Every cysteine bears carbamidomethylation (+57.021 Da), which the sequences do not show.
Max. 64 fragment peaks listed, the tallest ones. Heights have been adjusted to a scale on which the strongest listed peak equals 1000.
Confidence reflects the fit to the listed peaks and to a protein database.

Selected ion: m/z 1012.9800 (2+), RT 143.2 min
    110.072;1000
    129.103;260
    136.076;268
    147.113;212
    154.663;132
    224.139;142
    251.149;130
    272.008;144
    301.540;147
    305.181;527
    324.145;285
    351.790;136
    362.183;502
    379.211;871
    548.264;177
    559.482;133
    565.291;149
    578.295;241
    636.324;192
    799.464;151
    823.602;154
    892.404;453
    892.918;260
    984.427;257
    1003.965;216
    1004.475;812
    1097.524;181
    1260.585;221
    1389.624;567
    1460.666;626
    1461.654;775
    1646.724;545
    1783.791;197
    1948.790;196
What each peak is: 147.113 is y1, 305.181 is y3, 578.295 is y5, 984.427 is y8, 1097.524 is y9, 1260.585 is y10, 1389.624 is y11, 1460.666 is y12, 1646.724 is y13, 1783.791 is y14, 892.404 is y14++, 379.211 is b3, 565.291 is b4, 636.324 is b5, 129.103 is y1-H2O, 224.139 is b2-H2O, 362.183 is b3-NH3, 548.264 is b4-NH3, 1003.965 is precursor-H2O++, 1004.475 is precursor-NH3++, 251.149 is LH internal, 324.145 is HW internal, 110.072 is imm. H, 136.076 is imm. Y
Candidates:
#1 QLHWAEYIENYCLGTK 99%
Modifications: only the fixed ones
Precursor error: -0.4 ppm
Bond coverage: 10 of 15
Source protein: Fatty acyl-CoA reductase 1 (FAR1, Q8WVX9)
Position in protein: 427-442
Species: Homo sapiens
Measured neutral mass: 2023.945 Da

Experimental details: The origin of the sample is Homo sapiens. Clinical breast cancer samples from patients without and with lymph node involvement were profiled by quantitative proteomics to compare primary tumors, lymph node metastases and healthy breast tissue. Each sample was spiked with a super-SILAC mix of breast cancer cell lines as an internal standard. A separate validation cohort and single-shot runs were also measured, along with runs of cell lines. The sample: strain: MCF7; material: cell line. The proteins had been digested by trypsin. Fragmentation was done with HCD.